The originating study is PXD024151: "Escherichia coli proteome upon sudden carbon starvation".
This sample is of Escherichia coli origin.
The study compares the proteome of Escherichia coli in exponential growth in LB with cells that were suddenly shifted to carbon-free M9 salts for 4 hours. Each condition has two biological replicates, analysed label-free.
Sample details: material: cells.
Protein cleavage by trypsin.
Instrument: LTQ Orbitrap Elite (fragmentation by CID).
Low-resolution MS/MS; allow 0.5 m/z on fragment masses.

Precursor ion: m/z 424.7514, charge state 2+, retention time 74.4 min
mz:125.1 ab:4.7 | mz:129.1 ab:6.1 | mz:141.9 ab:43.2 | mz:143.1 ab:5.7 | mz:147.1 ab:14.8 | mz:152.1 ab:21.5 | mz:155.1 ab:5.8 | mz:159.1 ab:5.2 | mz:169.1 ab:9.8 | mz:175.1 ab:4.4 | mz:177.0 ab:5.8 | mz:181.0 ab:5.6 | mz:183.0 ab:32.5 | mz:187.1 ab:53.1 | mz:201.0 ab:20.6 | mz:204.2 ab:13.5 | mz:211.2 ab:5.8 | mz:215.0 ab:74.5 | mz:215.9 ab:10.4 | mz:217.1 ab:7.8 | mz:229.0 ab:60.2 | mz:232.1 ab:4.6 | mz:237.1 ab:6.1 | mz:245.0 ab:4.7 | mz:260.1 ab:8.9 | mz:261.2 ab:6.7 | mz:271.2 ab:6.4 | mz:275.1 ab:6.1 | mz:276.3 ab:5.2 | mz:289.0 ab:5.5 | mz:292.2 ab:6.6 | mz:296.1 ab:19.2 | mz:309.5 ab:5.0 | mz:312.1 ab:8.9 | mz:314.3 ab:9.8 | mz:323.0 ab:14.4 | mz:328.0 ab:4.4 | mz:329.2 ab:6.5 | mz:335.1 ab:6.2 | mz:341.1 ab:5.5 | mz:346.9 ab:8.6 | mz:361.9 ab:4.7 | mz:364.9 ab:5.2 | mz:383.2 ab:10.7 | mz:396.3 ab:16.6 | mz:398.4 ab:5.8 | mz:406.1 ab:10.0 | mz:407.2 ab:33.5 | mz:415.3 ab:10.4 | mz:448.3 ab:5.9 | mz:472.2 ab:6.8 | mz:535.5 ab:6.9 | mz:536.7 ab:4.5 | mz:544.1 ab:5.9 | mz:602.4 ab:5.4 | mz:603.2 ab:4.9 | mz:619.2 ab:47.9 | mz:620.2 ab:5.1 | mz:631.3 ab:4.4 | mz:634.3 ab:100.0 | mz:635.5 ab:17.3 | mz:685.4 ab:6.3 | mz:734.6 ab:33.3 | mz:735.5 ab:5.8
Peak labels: 147.1 (y_1+), 204.2 (y_2+), 448.3 (y_4+), 634.3 (y_6+), 215.0 (b_2+), 314.3 (b_3+), 129.1 (y_1-H2O+), 296.1 (b_3-H2O+), 383.2 (b_4-H2O+), 187.1 (a_2+), 635.5 (y_6+ M+1)
Suggested sequence: LTVSMLGK
ID confidence: 0.99
Formula: C37H69N9O11S | Protein: Regulator of sigma E protease (rseP, P0AEH2) | Species: Escherichia coli | Observed mass: 847.488 Da | Residues whose order the peaks leave open: L1-T2, M5-L6